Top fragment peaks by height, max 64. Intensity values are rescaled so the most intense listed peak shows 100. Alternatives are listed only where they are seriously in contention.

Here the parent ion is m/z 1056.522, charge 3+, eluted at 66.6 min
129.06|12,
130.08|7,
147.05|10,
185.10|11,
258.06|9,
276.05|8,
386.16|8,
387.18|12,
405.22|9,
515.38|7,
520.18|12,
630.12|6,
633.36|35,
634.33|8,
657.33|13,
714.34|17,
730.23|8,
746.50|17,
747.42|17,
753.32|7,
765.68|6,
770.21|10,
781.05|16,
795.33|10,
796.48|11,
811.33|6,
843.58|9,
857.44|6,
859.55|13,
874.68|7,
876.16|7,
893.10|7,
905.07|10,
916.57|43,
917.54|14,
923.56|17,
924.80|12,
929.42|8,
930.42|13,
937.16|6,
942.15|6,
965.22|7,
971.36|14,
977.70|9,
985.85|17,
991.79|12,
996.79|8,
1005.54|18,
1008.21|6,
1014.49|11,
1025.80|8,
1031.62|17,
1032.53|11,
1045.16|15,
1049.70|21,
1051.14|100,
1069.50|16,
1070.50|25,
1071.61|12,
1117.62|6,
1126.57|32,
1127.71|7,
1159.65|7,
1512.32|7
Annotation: 147.05 y1 | 276.05 y2 | 633.36 y5 | 746.50 y6 | 859.55 y7 | 916.57 y8 | 1031.62 y9 | 1159.65 y10 | 1049.70 y17²⁺ | 714.34 b6 | 843.58 b7 | 1070.50 b9 | 657.33 b11²⁺ | 795.33 b13²⁺ | 923.56 b15²⁺ | 1069.50 b17²⁺ | 1126.57 b18²⁺ | 1008.21 b25³⁺ | 129.06 y1-H2O | 386.16 y3-H2O | 387.18 y3-NH3 | 515.38 y4-NH3 | 1014.49 y9-NH3 | 781.05 y13-H2O²⁺ | 1117.62 b18-H2O²⁺ | 985.85 y16²⁺ or y24³⁺ | 634.33 y5 13C | 917.54 y8 13C | 1032.53 y9 13C | 1071.61 b9 13C
Candidates:
1. LVDETREQVKDFEQQYQDGLITQQEK 0.99
Calculated mass: 3166.5419 Da | Explained intensity: 53% | Cleavages seen: 14 of 25 | Protein: DNA-directed RNA polymerase subunit beta' (rpoC, A0A147I2Q2) | Location: 652-677 | Order not shown by the fragments: L1-R6, Q8-V9, K10-D11, F12-E13, T22-Q24

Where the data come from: Species listed for the study: Rhizobium sp. Leaf68 and Sphingomonas sp. Leaf257. Proteins were cut into peptides with trypsin. Spectra were recorded on Orbitrap Fusion using HCD fragmentation. Low-resolution MS/MS; allow 0.5 m/z on fragment masses.